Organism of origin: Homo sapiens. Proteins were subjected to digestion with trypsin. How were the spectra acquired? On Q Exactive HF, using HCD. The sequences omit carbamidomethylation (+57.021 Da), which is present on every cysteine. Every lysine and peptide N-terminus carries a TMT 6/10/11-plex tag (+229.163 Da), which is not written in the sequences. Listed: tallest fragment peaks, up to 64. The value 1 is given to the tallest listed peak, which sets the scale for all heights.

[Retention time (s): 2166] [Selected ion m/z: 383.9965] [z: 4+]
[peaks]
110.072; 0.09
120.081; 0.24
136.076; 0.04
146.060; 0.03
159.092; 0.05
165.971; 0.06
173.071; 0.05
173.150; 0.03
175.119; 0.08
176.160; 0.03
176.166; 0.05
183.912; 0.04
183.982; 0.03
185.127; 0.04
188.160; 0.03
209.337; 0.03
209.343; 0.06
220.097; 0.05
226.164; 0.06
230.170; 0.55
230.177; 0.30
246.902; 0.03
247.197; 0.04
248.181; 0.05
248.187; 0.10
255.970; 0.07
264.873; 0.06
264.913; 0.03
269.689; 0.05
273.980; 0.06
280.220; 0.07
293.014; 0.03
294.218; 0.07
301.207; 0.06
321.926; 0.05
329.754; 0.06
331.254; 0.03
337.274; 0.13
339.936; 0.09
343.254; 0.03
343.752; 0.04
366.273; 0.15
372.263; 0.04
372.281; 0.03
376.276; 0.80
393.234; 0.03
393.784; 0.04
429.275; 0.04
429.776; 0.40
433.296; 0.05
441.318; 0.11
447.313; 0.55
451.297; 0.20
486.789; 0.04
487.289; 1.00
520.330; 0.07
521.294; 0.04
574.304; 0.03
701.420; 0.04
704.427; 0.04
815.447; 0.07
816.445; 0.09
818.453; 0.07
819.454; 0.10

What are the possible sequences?
KVGDDIAK
Match probability: 0.99
Lower-ranked matches: none in contention

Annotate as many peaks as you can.
185.127 = int(IA), 230.170 = whole tag, 294.218 = b1^2+, 343.752 = b2^2+, 372.263 = b3^2+, 376.276 = y1, 429.776 = b4^2+, 447.313 = y2, 487.289 = b5^2+

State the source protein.
Large ribosomal subunit protein uL11 (RPL12, P30050), residues 41 to 48.

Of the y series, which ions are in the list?
y1 and y2.

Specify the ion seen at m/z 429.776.
Peak m/z 429.776 -> b4^2+: the first 4 residues (KVGD), charge 2+.

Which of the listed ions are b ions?
b1, b2, b3, b4 and b5.